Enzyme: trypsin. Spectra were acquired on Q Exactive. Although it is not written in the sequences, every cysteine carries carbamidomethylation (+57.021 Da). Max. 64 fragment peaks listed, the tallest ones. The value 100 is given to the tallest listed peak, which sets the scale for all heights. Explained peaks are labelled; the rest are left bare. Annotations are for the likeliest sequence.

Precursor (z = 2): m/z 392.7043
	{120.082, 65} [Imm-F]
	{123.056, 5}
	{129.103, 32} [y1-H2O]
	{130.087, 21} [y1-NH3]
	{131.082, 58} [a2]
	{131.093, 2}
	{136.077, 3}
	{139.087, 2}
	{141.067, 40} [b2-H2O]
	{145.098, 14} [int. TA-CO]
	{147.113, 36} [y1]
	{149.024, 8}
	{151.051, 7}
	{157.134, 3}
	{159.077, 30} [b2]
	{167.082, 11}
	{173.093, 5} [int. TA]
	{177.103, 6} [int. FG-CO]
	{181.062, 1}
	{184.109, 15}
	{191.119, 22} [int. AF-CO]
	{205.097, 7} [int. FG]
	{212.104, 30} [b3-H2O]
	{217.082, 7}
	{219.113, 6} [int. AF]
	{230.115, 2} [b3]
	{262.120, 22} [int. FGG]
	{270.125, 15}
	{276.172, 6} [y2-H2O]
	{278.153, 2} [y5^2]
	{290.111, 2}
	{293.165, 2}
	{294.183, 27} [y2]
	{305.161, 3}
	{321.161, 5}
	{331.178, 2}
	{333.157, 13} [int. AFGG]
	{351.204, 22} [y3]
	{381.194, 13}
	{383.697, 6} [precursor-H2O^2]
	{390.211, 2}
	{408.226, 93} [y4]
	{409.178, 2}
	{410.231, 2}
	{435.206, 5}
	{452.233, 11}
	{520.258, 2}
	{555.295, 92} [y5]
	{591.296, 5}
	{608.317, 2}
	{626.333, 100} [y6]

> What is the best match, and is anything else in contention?
1. GTAFGGFK (confidence 99%)

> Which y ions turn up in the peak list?
y1, y2, y3, y4, y5 and y6.

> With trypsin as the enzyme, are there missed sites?
No site was missed.

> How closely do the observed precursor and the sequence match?
The calculated m/z is 392.7030, so the error is +3.2 ppm.

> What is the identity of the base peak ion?
m/z 626.333 = y6; the last 6 residues (AFGGFK), charge 1+.